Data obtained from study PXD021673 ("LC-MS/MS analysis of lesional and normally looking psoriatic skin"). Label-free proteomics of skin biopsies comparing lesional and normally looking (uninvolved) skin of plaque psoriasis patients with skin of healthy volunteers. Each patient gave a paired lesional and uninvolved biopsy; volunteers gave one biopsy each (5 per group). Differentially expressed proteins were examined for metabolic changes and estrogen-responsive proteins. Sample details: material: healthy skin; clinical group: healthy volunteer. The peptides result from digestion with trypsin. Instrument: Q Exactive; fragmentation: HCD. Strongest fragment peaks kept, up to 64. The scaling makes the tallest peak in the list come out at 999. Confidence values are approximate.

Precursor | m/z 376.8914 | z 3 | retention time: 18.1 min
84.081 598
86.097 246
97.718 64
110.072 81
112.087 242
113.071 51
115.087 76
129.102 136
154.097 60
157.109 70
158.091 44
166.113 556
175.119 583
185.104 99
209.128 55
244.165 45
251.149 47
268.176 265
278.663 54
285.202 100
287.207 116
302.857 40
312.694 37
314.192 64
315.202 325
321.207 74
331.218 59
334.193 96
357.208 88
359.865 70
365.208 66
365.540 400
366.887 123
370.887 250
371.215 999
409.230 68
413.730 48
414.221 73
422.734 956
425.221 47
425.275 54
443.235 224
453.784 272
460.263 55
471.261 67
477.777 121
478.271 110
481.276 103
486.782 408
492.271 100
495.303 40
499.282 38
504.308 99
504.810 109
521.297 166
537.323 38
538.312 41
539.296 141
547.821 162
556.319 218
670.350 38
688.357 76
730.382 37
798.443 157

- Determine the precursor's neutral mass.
  (m/z − 1.00728) × 3 = 1127.652 Da.

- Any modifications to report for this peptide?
  No modifications to list.

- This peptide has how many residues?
  Residues: 9.

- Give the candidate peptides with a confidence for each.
  KRPSSLERR
Estimated probability: 0.99

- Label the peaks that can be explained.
  84.081 is Imm-K-17, 86.097 is Imm-L/I, 112.087 is Imm-R-17, 157.109 is y1-18, 158.091 is y1-17, 166.113 is y2^2+, 175.119 is y1, 268.176 is b2-17, 278.663 is b5^2+, 285.202 is b2, 314.192 is y2-17, 331.218 is y2, 334.193 is y8^3+, 370.887 is parent-18^3+, 371.215 is parent-17^3+, 413.730 is y7-18^2+, 414.221 is y7-17^2+, 422.734 is y7^2+, 443.235 is y3-17, 460.263 is y3, 477.777 is b8^2+, 492.271 is y8-17^2+, 538.312 is b5-18, 539.296 is b5-17, 556.319 is b5, 670.350 is internal PSSLER, 730.382 is y6-17, 798.443 is b7